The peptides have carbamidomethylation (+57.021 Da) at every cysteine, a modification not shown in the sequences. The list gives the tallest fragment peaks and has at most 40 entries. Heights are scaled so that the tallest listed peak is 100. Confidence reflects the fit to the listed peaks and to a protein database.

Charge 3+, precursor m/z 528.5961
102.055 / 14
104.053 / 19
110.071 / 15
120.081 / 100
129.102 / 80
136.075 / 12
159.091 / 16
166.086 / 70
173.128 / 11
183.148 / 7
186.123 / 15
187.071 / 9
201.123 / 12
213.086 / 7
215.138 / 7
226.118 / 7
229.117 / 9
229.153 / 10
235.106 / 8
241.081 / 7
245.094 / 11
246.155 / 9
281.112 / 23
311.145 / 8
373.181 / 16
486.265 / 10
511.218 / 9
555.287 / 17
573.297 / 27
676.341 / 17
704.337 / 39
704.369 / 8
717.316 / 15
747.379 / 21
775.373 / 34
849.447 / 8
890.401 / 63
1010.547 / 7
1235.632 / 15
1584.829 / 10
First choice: EEGKFSGPLKPM[Oxidation]TF
Posterior probability: 0.60
Explained peaks:
102.055 / 14 <a1>
104.053 / 19 <imm(M)>
110.071 / 15 <none>
120.081 / 100 <imm(F)>
129.102 / 80 <none>
136.075 / 12 <none>
159.091 / 16 <none>
166.086 / 70 <y1>
173.128 / 11 <none>
183.148 / 7 <none>
186.123 / 15 <none>
187.071 / 9 <none>
201.123 / 12 <none>
213.086 / 7 <none>
215.138 / 7 <none>
226.118 / 7 <none>
229.117 / 9 <none>
229.153 / 10 <none>
235.106 / 8 <none>
241.081 / 7 <b2-H2O>
245.094 / 11 <none>
246.155 / 9 <none>
281.112 / 23 <none>
311.145 / 8 <none>
373.181 / 16 <none>
486.265 / 10 <none>
511.218 / 9 <y4>
555.287 / 17 <none>
573.297 / 27 <none>
676.341 / 17 <none>
704.337 / 39 <none>
704.369 / 8 <none>
717.316 / 15 <b7-H2O>
747.379 / 21 <none>
775.373 / 34 <none>
849.447 / 8 <y7>
890.401 / 63 <none>
1010.547 / 7 <none>
1235.632 / 15 <none>
1584.829 / 10 <none>

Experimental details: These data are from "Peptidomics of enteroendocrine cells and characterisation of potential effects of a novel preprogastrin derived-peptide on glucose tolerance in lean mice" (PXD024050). The sample was prepared from Mus musculus. Was there a digestion step? No, the peptides were measured without protease treatment. Recorded on Q Exactive.